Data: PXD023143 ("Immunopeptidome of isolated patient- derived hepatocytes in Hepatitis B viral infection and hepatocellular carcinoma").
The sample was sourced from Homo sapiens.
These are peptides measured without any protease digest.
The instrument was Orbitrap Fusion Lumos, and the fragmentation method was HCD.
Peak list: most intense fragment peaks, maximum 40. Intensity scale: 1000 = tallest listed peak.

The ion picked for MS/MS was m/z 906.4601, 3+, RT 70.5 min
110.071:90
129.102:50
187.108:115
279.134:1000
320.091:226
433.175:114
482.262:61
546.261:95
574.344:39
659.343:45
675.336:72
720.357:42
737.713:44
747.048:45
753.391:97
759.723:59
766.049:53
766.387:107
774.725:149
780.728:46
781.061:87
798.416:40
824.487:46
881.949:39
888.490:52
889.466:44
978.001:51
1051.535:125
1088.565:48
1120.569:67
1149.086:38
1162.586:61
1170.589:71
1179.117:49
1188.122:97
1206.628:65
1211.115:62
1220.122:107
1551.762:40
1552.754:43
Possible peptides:
#1 DGM[+15.9949]LLLKTPEELQAERNFHTVPY: 0.90
PTMs: oxidation on M3
Molecular formula: C121H189N31O38S
Explained intensity: 57%
Backbone bonds with an ion: 9 of 22
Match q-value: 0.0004
Organism: Homo sapiens
Observed mass: 2716.358 Da
Explained peaks:
279.134 → y2+
320.091 → b3+
1051.535 → b18++
433.175 → b4+
1220.122 → b21++
546.261 → b5+
110.071 → immonium H
1170.589 → b20++
1211.115 → b21-H2O++
482.262 → b5-CH4SO+
888.490 → b8+
978.001 → b17++
824.487 → b8-CH4SO+
659.343 → b6+